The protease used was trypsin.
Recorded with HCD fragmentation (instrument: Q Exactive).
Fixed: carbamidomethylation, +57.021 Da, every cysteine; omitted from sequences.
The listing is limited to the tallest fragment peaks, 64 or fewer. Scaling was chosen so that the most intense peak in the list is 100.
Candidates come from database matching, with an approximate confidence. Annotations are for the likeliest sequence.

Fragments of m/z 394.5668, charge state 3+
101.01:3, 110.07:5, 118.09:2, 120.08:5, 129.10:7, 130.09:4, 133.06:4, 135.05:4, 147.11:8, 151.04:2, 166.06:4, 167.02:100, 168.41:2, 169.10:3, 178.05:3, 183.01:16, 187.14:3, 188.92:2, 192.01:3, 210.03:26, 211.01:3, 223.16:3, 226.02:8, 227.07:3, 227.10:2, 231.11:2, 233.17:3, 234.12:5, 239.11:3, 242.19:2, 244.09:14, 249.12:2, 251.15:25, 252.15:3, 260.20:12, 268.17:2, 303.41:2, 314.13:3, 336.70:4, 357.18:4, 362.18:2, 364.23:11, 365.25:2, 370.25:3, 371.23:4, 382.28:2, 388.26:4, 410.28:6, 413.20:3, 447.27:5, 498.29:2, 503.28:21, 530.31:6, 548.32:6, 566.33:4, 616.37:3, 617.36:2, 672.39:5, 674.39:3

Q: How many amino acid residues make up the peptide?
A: The peptide has 10 residues.

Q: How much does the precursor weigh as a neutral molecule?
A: A neutral mass of 1180.679 Da follows from (m/z − 1.00728) × 3.

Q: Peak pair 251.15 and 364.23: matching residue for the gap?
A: A gap of 113.08 fits leucine or isoleucine (L/I), residue mass 113.08.

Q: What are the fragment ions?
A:
mz,ion
147.11,y(1)
260.20,y(2)
388.26,y(3)
503.28,y(4)
616.37,y(5)
251.15,b(2)
364.23,b(3)
566.33,b(5)
129.10,y(1)-H2O
130.09,y(1)-NH3
242.19,y(2)-H2O
371.23,y(3)-NH3
447.27,b(4)-H2O
548.32,b(5)-H2O
223.16,a(2)
357.18,internal-IDQ
110.07,imm H

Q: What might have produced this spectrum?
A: LHITTIDQLK
Confidence: very strong, 99%

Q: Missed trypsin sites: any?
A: Missed sites: 0.

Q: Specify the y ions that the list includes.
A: y1, y2, y3, y4 and y5.

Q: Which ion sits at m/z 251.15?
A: m/z 251.15 corresponds to b(2), i.e. the first 2 residues (LH), charge 1+.

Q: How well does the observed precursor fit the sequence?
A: -2.5 ppm, based on a calculated m/z of 394.5678.